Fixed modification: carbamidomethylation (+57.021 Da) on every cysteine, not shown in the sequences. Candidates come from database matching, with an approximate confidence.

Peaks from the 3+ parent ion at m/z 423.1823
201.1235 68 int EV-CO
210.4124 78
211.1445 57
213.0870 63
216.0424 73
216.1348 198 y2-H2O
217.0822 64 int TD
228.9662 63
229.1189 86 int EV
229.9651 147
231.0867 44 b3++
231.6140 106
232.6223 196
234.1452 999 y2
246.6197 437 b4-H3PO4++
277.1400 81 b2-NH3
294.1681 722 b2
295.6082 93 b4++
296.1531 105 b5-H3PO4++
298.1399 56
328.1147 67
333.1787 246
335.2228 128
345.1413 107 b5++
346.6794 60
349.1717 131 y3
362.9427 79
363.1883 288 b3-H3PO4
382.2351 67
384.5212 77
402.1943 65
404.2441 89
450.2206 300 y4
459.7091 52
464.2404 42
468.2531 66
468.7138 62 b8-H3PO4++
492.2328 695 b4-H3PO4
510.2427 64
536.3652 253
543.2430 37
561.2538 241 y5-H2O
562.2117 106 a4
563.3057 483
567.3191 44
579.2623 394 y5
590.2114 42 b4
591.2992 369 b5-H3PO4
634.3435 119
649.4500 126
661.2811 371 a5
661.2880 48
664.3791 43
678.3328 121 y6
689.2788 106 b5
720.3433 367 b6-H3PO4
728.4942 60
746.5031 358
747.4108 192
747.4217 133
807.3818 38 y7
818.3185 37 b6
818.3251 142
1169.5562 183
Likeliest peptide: RHS[Phospho]EVETDSK (confidence 99%)
Molecular formula: C47H79N16O23P | Theoretical neutral mass: 1266.5242 Da | Bond coverage: 7 of 9 | Protein's organism: Homo sapiens | Neutral mass: 1266.525 Da

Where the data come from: Organism: Homo sapiens. Cleaved with trypsin. Acquisition instrument: Q Exactive HF-X. Peaks come from MaxQuant's processed lists, in which most multiply charged fragments are given as 1+.